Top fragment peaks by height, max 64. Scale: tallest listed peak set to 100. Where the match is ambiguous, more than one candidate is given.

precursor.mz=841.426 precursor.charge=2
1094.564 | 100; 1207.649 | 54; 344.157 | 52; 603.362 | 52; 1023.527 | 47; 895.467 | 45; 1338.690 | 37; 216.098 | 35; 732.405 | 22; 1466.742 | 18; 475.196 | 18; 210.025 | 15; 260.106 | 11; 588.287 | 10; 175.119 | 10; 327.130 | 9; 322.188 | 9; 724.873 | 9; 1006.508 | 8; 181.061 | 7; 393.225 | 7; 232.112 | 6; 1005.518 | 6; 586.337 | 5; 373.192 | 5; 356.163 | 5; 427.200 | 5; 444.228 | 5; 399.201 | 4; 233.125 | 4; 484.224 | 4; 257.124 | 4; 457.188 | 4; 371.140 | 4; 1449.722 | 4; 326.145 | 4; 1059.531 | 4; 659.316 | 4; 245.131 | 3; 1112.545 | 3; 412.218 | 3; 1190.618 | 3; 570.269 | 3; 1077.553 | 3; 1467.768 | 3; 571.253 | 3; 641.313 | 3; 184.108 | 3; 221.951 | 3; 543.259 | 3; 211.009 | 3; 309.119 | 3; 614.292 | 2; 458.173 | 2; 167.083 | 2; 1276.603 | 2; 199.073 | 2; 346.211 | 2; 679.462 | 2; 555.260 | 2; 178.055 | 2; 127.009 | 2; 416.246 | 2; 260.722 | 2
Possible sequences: {"SQQMLAQYEPLAFR": 0.99}
Mods: none
Theoretical neutral mass: 1680.8294 Da
Bond coverage: 11 of 13
Neutral mass: 1680.837 Da
Order not fixed by the main ion series: S1-Q2, P10-L11
Ion assignments: 175.12 y1 | 199.07 b2-NH3 | 216.10 b2 | 232.11 internal QM-CO | 245.13 internal ML | 257.12 internal QQ | 260.11 internal QM | 322.19 y2 | 326.15 b3-H2O | 327.13 b3-NH3 | 344.16 b3 | 373.19 internal QML | 393.23 y3 | 444.23 internal QMLA | 457.19 b4-H2O | 458.17 b4-NH3 | 475.20 b4 | 570.27 b5-H2O | 571.25 b5-NH3 | 586.34 y5-NH3 | 588.29 b5 | 603.36 y5 | 641.31 b6-H2O | 659.32 b6 | 724.87 y12-H2O++ | 732.41 y6 | 895.47 y7 | 1005.52 y8-H2O | 1006.51 y8-NH3 | 1023.53 y8 | 1094.56 y9 | 1190.62 y10-NH3 | 1207.65 y10 | 1338.69 y11 | 1449.72 y12-NH3 | 1466.74 y12

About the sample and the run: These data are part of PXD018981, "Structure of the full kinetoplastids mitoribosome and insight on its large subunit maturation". Organisms in this study: Leishmania tarentolae and Trypanosoma cruzi cruzi. Protease used: trypsin. Instrument used: Q Exactive.